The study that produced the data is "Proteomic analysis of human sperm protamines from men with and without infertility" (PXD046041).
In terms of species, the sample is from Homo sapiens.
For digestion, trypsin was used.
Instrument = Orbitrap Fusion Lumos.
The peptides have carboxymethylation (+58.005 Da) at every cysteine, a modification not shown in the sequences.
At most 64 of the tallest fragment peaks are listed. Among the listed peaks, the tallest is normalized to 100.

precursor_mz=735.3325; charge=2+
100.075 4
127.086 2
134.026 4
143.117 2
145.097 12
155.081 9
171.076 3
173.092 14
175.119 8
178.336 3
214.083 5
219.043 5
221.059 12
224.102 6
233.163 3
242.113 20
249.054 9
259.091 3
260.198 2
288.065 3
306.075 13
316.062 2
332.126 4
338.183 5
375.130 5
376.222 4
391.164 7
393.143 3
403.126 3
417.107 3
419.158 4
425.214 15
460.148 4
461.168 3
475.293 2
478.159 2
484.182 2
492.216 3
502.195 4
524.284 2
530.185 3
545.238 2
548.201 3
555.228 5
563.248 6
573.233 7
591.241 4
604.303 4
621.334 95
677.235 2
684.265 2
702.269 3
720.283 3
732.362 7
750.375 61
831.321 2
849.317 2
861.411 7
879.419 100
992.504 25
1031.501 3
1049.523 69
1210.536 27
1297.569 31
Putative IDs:
- ATSCGLEEPVSYR, near certain
Theoretical neutral mass: 1468.6504 Da
Explained intensity: 87%
Fragment matches:
  879.419 y7
  621.334 y5
  1049.523 y9
  750.375 y6
  1297.569 y11
  1210.536 y10
  992.504 y8
  242.113 b3-H2O
  425.214 y3
  173.092 b2
  306.075 int(SCG)
  145.097 a2
  221.059 int(SC-CO)
  155.081 b2-H2O
  249.054 int(SC)
  175.119 y1
  861.411 y7-H2O
  573.233 b6-H2O
  732.362 y6-H2O
  563.248 a6
  338.183 y2
  219.043 int(CG)
  419.158 int(SCGL)
  604.303 y5-NH3
  332.126 int(CGL)
  591.241 b6
  460.148 b5-H2O
  702.269 b7-H2O
  720.283 b7
  288.065 int(SCG-H2O)
  403.126 b4-H2O
  461.168 int(CGLE)
  259.091 int(EE)
  478.159 b5
  524.284 y4
  831.321 b8-H2O